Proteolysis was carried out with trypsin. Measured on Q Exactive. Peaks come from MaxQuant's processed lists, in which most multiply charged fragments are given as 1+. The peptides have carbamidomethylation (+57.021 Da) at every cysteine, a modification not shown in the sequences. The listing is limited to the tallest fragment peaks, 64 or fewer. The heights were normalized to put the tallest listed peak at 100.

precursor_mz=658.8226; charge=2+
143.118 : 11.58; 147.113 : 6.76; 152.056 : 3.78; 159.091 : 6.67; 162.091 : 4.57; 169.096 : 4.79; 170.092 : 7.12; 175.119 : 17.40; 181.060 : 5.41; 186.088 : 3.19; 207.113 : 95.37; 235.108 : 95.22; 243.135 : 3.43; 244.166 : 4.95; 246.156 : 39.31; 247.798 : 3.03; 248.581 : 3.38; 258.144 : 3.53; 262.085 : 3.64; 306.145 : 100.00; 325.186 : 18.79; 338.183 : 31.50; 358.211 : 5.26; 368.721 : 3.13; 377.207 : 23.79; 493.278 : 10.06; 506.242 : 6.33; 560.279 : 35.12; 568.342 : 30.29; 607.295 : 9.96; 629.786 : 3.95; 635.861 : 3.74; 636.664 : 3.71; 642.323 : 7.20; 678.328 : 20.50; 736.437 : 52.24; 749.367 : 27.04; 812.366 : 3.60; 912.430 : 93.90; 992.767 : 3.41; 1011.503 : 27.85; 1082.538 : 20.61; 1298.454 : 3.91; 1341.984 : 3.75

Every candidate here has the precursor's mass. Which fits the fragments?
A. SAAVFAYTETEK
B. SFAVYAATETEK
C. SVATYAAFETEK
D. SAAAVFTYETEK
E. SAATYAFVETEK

Select B (SFAVYAATETEK).

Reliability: firm
Marked peaks:
147.11 y1
377.21 y3
506.24 y4
607.30 y5
678.33 y6
749.37 y7
912.43 y8
1011.50 y9
1082.54 y10
235.11 b2
306.15 b3
258.14 y2-H2O
207.11 a2